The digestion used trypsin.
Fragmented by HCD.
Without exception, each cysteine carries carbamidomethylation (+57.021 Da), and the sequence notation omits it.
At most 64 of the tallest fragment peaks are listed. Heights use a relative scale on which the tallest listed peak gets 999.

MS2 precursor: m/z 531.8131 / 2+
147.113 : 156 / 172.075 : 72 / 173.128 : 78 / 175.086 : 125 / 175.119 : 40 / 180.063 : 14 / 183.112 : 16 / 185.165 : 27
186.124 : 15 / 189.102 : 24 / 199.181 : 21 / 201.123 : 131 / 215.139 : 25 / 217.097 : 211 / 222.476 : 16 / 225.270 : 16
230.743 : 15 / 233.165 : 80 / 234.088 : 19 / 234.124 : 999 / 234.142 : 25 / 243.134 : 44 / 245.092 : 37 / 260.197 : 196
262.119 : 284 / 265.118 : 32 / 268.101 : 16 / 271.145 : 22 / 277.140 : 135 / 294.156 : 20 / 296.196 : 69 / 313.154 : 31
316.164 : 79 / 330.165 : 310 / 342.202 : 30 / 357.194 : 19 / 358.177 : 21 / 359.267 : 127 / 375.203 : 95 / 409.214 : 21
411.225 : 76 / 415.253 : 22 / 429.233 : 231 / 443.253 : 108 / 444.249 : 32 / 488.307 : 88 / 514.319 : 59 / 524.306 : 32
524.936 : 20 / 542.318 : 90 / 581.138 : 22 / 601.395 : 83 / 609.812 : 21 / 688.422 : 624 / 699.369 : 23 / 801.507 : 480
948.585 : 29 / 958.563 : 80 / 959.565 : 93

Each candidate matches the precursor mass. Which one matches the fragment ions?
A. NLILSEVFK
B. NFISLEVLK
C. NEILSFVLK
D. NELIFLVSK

NFISLEVLK, choice B. Compare the matched b and y ions: 2 for A, 10 for B, 4 for C and 3 for D.

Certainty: secure, 99%
Matched peaks: 147.113 y1, 173.128 internal IS-28, 183.112 internal IS-18, 201.123 internal IS, 215.139 internal LE-28, 234.124 a2, 243.134 internal LE, 245.092 b2-17, 260.197 y2, 262.119 b2, 330.165 internal SLE, 342.202 internal LEV, 357.194 b3-18, 358.177 b3-17, 359.267 y3, 375.203 b3, 429.233 internal SLEV, 443.253 internal ISLE, 488.307 y4, 601.395 y5, 688.422 y6, 801.507 y7, 948.585 y8